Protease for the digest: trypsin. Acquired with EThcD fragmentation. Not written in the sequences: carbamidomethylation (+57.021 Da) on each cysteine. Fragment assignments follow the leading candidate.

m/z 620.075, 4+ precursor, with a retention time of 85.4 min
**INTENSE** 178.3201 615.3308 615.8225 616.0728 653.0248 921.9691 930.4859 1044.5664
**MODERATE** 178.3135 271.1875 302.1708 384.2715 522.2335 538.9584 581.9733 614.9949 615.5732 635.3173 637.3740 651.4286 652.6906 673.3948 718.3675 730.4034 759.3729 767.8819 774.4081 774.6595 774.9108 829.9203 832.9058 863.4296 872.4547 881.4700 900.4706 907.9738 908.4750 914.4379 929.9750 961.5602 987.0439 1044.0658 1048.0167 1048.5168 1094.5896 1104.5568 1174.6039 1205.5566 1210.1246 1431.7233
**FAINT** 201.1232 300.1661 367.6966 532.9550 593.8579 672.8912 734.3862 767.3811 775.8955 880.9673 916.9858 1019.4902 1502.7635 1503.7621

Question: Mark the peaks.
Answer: 271.19 (c2); 367.70 (y6++); 384.27 (c3); 522.23 (y4); 538.96 (b15+++); 581.97 (b16+++); 593.86 (c10++); 614.99 (b17+++); 615.33 (b17+++ isotope); 615.57 (p-H2O++++); 615.82 (p-NH3++++); 616.07 (p-NH3++++ isotope); 635.32 (y5); 637.37 (c11++); 651.43 (c6); 652.69 (b18+++); 653.02 (b18+++ isotope); 672.89 (c12++); 673.39 (c12++ isotope); 718.37 (z6); 730.40 (c13++); 734.39 (y6); 759.37 (z14++); 767.38 (y14++); 767.88 (y14++ isotope); 832.91 (z15++); 863.43 (y7); 872.45 (b16++); 880.97 (c16++); 881.47 (c16++ isotope); 914.44 (z16++); 961.56 (c8); 987.04 (c18++); 1019.49 (z9); 1044.07 (c19++); 1044.57 (c19++ isotope); 1048.02 (z19++); 1048.52 (z19++ isotope); 1094.59 (c20++); 1104.56 (z20++); 1174.60 (c21++); 1205.56 (z11)

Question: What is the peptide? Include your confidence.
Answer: RPLLPGYFKPSADTAEVLNTCK (99%)

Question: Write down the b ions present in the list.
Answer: b15, b16, b17 and b18.

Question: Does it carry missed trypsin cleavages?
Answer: No.

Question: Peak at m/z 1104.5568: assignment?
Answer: What appears at m/z 1104.5568 is z20++, namely the last 20 residues (LLPGYFKPSADTAEVLNTCK), charge 2+.

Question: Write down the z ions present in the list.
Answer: z6, z9, z11, z14, z15, z16, z19 and z20.